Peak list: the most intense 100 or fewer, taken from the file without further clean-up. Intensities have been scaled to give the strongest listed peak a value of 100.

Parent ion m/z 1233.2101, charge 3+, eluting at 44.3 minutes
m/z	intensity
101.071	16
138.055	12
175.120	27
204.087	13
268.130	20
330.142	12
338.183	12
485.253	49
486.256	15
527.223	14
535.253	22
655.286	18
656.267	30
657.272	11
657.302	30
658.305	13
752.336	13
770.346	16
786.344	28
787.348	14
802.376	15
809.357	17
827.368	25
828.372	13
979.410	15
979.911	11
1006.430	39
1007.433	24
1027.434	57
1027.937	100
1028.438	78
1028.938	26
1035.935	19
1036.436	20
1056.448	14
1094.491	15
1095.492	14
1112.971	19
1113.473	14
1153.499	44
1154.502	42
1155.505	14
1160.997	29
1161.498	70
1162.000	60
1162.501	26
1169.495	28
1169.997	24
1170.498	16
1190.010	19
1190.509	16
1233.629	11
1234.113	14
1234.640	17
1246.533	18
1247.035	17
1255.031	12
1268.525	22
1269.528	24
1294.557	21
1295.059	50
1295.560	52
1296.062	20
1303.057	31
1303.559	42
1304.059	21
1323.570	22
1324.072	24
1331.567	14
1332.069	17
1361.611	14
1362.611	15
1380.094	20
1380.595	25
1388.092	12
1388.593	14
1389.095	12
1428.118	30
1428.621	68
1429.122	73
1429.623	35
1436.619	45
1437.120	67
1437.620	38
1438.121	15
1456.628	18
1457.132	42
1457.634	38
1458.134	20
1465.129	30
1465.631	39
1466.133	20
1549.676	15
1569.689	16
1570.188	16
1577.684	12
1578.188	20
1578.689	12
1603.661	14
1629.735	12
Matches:
  GSQGSQGPAGP[+15.9949]P[+15.9949]GPP[+15.9949]GPPGP[+15.9949]P[+15.9949]GPSGGGYDFGYEGDFYR (less likely)
  GSQGSQGPAGPP[+15.9949]GP[+15.9949]P[+15.9949]GPPGP[+15.9949]P[+15.9949]GPSGGGYDFGYEGDFYR (less likely)
Measured neutral mass: 3696.608 Da
Fragment assignments (first sequence): y22++ isotope at 1161.498, y22++ 2nd isotope at 1162.000, y25++ 2nd isotope at 1295.560, y25++ isotope at 1295.059, y3+ at 485.253, y9+ at 1153.499, y9+ isotope at 1154.502, y8+ at 1006.430, y5+ at 657.302, y22++ at 1160.997, y6+ at 786.344, y1+ at 175.120, y22++ 3rd isotope at 1162.501, b10+ at 827.368, y8+ isotope at 1007.433, y10+ isotope at 1269.528, y10+ at 1268.525, int(P[+15.9949]GPP[+15.9949]GP) at 535.253, y25++ at 1294.557, y25++ 3rd isotope at 1296.062, int(P[+15.9949]GP) at 268.130, b10-H2O+ at 809.357, imm. Q at 101.071, b9+ at 770.346, y3+ isotope at 486.256, y6+ isotope at 787.348, y9+ 2nd isotope at 1155.505, b6-H2O+ at 527.223, y5+ isotope at 658.305, b10+ isotope at 828.372, b9-H2O+ at 752.336, b4+ at 330.142, y2+ at 338.183

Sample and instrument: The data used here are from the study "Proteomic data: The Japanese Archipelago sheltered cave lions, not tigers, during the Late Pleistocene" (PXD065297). Experimental condition: organism: Panthera tigris; material: bone; setting: modern museum specimen; extract: ammonium bicarbonate extraction, trypsin digestion. Proteins were subjected to digestion with trypsin. Instrument and fragmentation method: Orbitrap Exploris 480, HCD.